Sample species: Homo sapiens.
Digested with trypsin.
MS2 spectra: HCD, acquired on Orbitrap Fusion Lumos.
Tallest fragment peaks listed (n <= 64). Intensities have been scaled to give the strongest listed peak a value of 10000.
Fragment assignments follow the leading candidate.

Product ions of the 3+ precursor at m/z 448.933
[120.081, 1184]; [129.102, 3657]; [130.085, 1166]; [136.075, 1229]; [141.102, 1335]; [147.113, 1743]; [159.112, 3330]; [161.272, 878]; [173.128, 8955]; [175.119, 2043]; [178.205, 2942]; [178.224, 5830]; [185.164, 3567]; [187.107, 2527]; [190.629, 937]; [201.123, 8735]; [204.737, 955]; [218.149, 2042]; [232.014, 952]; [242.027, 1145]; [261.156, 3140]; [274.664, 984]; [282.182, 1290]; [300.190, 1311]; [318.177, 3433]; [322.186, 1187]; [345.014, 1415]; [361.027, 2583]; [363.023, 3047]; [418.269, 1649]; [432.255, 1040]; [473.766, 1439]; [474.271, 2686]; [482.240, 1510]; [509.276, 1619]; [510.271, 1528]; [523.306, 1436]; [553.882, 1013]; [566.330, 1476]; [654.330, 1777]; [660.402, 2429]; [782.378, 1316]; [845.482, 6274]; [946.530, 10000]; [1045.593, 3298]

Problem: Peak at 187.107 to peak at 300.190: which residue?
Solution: The interval measures 113.083 and matches leucine or isoleucine (L/I), residue mass 113.084.

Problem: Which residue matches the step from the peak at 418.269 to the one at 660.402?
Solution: Gap: 242.133 | Match: lysine (K) with a diglycine remnant of ubiquitin | Residue mass: 242.138

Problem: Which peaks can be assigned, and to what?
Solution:
147.113,y1
218.149,y2
418.269,y4
660.402,y5
845.482,y7
946.530,y8
473.766,y8(2+)
1045.593,y9
523.306,y9(2+)
187.107,b2
300.190,b3
129.102,y1-18
130.085,y1-17
201.123,y2-17
322.186,y5-17(2+)
282.182,b3-18
159.112,a2

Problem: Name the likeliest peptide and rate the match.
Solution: {"VSLVTGQK(+114.04)SLAK": "99%"}